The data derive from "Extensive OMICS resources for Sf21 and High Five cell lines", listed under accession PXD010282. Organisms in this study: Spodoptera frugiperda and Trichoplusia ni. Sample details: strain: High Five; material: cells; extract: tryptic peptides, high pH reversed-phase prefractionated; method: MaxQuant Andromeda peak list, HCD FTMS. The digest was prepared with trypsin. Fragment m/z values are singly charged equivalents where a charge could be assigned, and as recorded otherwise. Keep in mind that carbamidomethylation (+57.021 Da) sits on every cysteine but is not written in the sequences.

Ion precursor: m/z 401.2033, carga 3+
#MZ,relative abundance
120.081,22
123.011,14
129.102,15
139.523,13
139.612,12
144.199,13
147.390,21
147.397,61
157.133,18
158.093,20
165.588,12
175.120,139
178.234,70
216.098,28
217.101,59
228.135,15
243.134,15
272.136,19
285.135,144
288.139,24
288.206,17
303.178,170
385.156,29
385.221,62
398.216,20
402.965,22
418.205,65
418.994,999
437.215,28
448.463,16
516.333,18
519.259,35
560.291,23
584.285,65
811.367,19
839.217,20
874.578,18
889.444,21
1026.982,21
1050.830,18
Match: FHIADVTDQR
Estimated confidence: secure, 99%
Calculated mass: 1200.5887 Da
Precursor mass error: -0.6 ppm
Intensity explained: 29%
Protein: Sortilin-related receptor (LOC113495973, A0A7E5VR08)
Protein positions: 509-518
Precursor neutral mass: 1200.588 Da
Order not shown by the fragments: F1-H2, A4-D5
What each peak is:
  303.178 y2
  285.135 b2
  175.120 y1
  418.205 y3
  584.285 b5
  519.259 y4
  437.215 internal HIAD
  120.081 F immonium
  398.216 b3
  158.093 y1-NH3